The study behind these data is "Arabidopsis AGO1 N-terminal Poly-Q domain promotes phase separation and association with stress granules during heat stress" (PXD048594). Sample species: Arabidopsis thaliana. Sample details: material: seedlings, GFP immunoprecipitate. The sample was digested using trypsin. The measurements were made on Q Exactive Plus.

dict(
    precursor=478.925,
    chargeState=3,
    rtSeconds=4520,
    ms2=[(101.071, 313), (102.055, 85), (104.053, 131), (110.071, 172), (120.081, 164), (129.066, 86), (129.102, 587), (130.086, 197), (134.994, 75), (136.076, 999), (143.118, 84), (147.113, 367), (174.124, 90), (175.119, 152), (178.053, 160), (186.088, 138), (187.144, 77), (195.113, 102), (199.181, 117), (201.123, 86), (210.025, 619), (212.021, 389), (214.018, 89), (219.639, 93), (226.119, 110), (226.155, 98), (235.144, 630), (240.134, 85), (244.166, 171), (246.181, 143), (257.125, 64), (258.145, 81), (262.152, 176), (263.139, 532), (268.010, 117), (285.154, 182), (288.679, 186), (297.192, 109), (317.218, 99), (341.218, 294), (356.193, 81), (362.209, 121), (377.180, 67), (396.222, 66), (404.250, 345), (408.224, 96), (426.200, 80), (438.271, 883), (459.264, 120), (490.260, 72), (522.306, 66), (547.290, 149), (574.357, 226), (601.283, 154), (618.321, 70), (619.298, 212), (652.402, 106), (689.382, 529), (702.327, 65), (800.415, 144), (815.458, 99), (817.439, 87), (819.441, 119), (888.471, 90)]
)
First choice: VYVGQAQDGISAVK
How sure: very high
PTMs: none
Calculated mass: 1433.7514 Da
Backbone bonds with an ion: 10 of 13
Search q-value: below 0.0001
Neutral mass: 1433.753 Da
Residues the ladder does not order: V1-Y2, G4-Q5, G9-I10
Peak assignments: immonium Y 136.076, a2 235.144, y1-H2O 129.102, b2 263.139, y7 689.382, y1 147.113, y4 404.250, immonium Q 101.071, y6 574.357, y1-NH3 130.086, int. VGQ 285.154, b5 547.290, y8-NH3 800.415, y2 246.181, b3 362.209, y3 317.218, y9 888.471, y8 817.439, int. GIS-H2O 240.134, int. GIS 258.145, int. VGQA 356.193, b6 618.321, int. GQA 257.125